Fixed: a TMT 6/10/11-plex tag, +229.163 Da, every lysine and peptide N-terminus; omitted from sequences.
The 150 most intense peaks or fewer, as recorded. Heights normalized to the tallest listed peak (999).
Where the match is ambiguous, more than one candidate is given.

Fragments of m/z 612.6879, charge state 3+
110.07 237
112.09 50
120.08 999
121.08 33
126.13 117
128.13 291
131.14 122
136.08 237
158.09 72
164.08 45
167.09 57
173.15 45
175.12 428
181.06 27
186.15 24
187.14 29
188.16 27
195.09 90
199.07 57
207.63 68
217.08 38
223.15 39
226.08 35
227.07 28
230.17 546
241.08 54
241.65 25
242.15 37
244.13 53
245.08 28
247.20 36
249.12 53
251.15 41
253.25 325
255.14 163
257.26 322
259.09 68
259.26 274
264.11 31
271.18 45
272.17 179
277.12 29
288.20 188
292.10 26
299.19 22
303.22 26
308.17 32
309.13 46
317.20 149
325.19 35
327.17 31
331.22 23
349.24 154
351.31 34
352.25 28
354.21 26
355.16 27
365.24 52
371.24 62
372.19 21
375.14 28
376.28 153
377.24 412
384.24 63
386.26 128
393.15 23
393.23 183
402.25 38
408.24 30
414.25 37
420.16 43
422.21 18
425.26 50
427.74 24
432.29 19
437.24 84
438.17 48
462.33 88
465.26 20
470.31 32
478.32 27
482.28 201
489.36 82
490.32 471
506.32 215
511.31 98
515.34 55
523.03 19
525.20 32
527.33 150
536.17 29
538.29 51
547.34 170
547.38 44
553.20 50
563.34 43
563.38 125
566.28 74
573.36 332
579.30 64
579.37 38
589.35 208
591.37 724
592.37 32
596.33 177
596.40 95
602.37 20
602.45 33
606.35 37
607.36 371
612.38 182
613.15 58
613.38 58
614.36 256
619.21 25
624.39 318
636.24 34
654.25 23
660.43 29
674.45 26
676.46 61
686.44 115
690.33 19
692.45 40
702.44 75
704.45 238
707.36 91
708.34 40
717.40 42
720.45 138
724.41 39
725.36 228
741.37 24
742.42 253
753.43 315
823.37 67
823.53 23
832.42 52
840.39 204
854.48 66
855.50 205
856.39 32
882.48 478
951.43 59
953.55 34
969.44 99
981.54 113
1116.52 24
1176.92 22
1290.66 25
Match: SPPIEEVIQSGVVPR
How sure: 99%
Modifications: only the fixed ones
Mass error: +3.4 ppm
Backbone bonds with an ion: 14 of 14
Precursor neutral mass: 1835.042 Da
Peak annotations:
230.17  tag ion
882.48  b(6)
175.12  y(1)
624.39  b(4)
753.43  b(5)
128.13  tag reporter
614.36  y(6)
742.42  y(7)
855.50  y(8)
272.17  y(2)
255.14  y(2)-17
527.33  y(5)
317.20  b(1)
386.26  a(2)
131.14  tag reporter
126.13  tag reporter
981.54  b(7)
511.31  b(3)
596.40  a(4)
437.24  internal-PPIE
566.28  internal-PPIEE
158.09  y(1)-17
854.48  a(6)
371.24  y(3)
244.13  internal-SGV
112.09  imm. R-17
724.41  y(7)-18
414.25  b(2)
953.55  a(7)
470.31  y(4)
354.21  y(3)-17
372.19  internal-QSGV

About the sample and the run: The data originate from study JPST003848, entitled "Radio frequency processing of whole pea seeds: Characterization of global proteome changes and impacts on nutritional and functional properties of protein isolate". Material from Lathyrus oleraceus subsp. oleraceus was analysed. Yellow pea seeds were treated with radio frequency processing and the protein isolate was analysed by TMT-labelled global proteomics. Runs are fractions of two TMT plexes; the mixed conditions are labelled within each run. Recorded for this sample: material: seed protein isolate. The proteins underwent trypsin digestion. MS used: Q Exactive.